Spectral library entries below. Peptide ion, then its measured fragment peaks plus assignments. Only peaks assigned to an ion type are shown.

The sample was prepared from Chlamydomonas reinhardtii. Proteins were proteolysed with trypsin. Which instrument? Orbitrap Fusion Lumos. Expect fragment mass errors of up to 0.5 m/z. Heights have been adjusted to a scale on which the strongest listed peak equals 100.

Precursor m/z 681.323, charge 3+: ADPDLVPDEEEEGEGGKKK
mz[158.97]=8 "a2"
mz[187.11]=12 "b2"
mz[512.21]=8 "b5"
mz[517.28]=5 "y5"
mz[610.32]=7 "y11 2+"
mz[619.46]=11 "y17 3+"
mz[646.50]=5 "y6"
mz[698.88]=7 "b13 2+"
mz[703.41]=30 "y7"
mz[704.49]=6 "y7 13C"
mz[707.43]=11 "y13-H2O 2+"
mz[716.38]=100 "y13 2+"
mz[765.97]=19 "y14 2+"
mz[814.40]=7 "y8-H2O"
mz[832.45]=10 "y8"
mz[961.50]=8 "y9"
mz[1090.50]=5 "y10"
mz[1334.58]=4 "y12"
mz[1431.77]=28 "y13"
mz[1432.71]=18 "y13 13C"
Confidence: 99%

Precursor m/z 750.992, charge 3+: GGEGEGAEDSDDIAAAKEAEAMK
mz[244.12]=51 "b3"
mz[278.19]=19 "y2"
mz[301.10]=22 "b4"
mz[349.19]=26 "y3"
mz[412.18]=22 "b5-H2O"
mz[540.29]=18 "b7-H2O"
mz[549.34]=22 "y5"
mz[678.30]=32 "y6"
mz[725.36]=21 "y14 2+"
mz[782.85]=25 "y15 2+"
mz[806.47]=37 "y7"
mz[807.39]=12 "y7 13C"
mz[847.40]=29 "y16 2+"
mz[877.50]=47 "y8"
mz[878.46]=22 "y8 13C"
mz[911.45]=31 "y18 2+"
mz[948.55]=55 "y9"
mz[949.48]=24 "y9 13C"
mz[1004.56]=16 "y20 2+"
mz[1019.58]=100 "y10"
mz[1020.58]=56 "y10 13C"
mz[1132.62]=19 "y11"
mz[1133.57]=13 "y11 13C"
mz[1247.62]=13 "y12"
Confidence: 99%

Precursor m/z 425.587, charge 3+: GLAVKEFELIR
mz[120.06]=11 "imm F"
mz[143.13]=100 "a2"
mz[171.11]=33 "b2"
mz[175.02]=17 "y1"
mz[201.11]=7 "y3 2+"
mz[288.17]=6 "y2"
mz[401.27]=26 "y3"
mz[402.29]=8 "y3 13C"
mz[512.26]=10 "y4-H2O"
mz[517.46]=11 "y8 2+"
mz[530.39]=15 "y4"
mz[677.45]=45 "y5"
mz[678.39]=19 "y5 13C"
mz[806.45]=75 "y6"
mz[807.44]=38 "y6 13C"
mz[934.54]=8 "y7"
Confidence: 99%

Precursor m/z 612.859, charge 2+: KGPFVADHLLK
mz[129.16]=100 "y1-H2O"
mz[147.14]=38 "y1"
mz[186.24]=10 "b2"
mz[260.21]=42 "y2"
mz[373.26]=26 "y3"
mz[413.21]=21 "b4-NH3"
mz[426.71]=61 "b8 2+"
mz[510.36]=32 "y4"
mz[511.42]=13 "y4 13C"
mz[520.32]=17 "y9 2+"
mz[625.34]=14 "y5"
mz[696.41]=29 "y6"
mz[697.45]=13 "y6 13C"
mz[715.34]=57 "b7"
mz[716.35]=16 "b7 13C"
mz[795.46]=33 "y7"
mz[796.49]=16 "y7 13C"
mz[824.40]=10 "a8"
mz[852.41]=58 "b8"
mz[853.49]=26 "b8 13C"
mz[937.56]=10 "a9"
mz[942.55]=23 "y8"
mz[965.59]=18 "b9"
mz[1096.71]=33 "y10"
mz[1097.67]=17 "y10 13C"
Confidence: 99%

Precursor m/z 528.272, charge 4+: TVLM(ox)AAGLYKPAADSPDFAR
mz[173.18]=86 "a2"
mz[175.12]=21 "y1"
mz[197.18]=8 "y3 2+"
mz[201.14]=37 "b2"
mz[229.21]=8 "y2-NH3"
mz[246.17]=8 "y2"
mz[303.16]=54 "y5 2+"
mz[314.19]=18 "b3"
mz[393.26]=86 "y3"
mz[394.22]=26 "y3 13C"
mz[461.26]=17 "b4"
mz[491.21]=8 "y4-NH3"
mz[508.29]=92 "y4"
mz[509.33]=32 "y4 13C"
mz[514.28]=11 "b5-H2O"
mz[585.33]=20 "b6-H2O"
mz[587.85]=10 "y11 2+"
mz[605.36]=100 "y5"
mz[606.31]=32 "y5 13C"
mz[660.43]=11 "b7 or y12-H2O 2+"
mz[692.37]=24 "y6"
mz[693.35]=8 "y6 13C"
mz[807.43]=8 "y7"
mz[878.49]=10 "y8"
mz[1046.56]=45 "y10"
mz[1047.58]=30 "y10 13C"
Confidence: 99%